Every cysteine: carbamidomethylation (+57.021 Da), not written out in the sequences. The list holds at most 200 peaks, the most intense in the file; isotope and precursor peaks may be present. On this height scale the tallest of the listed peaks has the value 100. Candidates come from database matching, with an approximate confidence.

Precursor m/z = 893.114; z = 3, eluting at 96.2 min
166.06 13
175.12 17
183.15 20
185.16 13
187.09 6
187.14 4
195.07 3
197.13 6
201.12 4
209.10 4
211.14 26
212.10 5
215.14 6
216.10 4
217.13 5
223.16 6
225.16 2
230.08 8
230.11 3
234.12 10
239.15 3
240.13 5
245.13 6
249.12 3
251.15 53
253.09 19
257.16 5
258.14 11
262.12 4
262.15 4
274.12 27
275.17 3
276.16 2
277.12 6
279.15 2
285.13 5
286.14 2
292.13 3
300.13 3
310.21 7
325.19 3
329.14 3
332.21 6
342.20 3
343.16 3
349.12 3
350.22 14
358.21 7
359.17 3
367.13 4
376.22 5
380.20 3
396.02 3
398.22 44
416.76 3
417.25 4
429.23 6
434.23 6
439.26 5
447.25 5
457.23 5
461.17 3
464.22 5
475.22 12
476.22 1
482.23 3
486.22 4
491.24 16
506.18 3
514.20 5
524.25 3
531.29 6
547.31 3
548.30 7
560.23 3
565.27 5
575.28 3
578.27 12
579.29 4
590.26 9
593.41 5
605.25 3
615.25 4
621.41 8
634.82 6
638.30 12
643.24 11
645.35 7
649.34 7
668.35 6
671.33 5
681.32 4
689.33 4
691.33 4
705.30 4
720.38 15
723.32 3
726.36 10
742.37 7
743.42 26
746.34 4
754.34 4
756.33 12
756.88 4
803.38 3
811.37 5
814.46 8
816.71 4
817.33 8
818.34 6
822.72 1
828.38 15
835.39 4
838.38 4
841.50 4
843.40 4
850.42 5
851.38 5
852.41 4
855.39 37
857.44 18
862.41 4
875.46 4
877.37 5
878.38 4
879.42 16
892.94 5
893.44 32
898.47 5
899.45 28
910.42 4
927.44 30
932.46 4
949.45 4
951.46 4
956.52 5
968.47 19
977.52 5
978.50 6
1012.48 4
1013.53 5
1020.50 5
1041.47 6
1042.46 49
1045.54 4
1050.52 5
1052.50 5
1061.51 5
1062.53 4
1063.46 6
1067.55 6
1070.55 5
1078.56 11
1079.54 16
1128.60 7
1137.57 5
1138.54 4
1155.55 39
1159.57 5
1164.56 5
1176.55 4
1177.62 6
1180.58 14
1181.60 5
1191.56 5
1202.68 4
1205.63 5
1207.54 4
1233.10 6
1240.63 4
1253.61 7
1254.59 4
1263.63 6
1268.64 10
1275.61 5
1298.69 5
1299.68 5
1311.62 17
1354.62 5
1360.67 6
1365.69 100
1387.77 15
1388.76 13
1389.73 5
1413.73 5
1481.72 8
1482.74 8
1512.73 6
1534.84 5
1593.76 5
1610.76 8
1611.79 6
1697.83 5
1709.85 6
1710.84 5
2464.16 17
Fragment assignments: none made
Proposed sequence: unassigned
Neutral mass: 2676.320 Da

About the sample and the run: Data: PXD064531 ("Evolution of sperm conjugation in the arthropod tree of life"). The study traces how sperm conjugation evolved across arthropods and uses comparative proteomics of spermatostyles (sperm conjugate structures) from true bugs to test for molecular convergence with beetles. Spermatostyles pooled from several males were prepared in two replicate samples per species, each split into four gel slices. Sample conditions: organism: Cuerna striata; material: spermatostyles (pooled from several males); extract: SDS-PAGE gel slice, in-gel tryptic digest; fraction: gel slice 4. Enzyme used for proteolysis: trypsin. Spectrometer: Orbitrap Fusion Lumos.